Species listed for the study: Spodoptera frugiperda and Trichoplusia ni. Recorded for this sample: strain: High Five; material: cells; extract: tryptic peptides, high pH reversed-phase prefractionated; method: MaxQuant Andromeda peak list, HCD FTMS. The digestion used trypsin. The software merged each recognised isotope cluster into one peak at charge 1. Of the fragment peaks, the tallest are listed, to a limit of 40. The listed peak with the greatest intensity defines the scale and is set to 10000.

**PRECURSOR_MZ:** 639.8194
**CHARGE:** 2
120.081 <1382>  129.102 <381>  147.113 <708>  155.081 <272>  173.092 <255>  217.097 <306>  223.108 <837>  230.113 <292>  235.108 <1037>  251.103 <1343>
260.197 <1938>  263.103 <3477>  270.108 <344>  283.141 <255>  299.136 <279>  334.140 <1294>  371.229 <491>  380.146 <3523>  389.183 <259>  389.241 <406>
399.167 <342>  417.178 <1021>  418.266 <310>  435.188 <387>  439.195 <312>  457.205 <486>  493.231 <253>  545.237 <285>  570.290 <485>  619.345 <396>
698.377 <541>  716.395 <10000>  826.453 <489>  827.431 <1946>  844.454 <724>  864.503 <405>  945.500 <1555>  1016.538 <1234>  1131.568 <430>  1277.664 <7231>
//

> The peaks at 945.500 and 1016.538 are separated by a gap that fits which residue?
They sit 71.038 apart, and that matches alanine (A) (residue mass 71.037).

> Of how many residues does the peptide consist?
Length: 12 residues.

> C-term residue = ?
K, that is, lysine.

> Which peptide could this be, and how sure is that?
FDATQPSNSALK (0.99)

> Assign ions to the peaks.
- 716.395: y7
- 263.103: b2
- 827.431: y8-NH3
- 260.197: y2
- 945.500: y9
- 120.081: immonium F
- 334.140: b3
- 1016.538: y10
- 235.108: a2
- 417.178: b4-H2O
- 844.454: y8
- 147.113: y1
- 457.205: int PSNSA
- 570.290: int PSNSAL
- 1131.568: y11
- 619.345: y6
- 435.188: b4
- 129.102: y1-H2O
- 418.266: y4
- 230.113: int TQ
- 545.237: b5-H2O
- 299.136: int PSN
- 155.081: int AT-H2O
- 173.092: int AT

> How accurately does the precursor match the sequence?
Calculated m/z: 639.8199; error: -0.7 ppm.

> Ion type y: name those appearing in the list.
y1, y2, y4, y6, y7, y8, y9, y10 and y11.

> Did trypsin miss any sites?
Count: 0.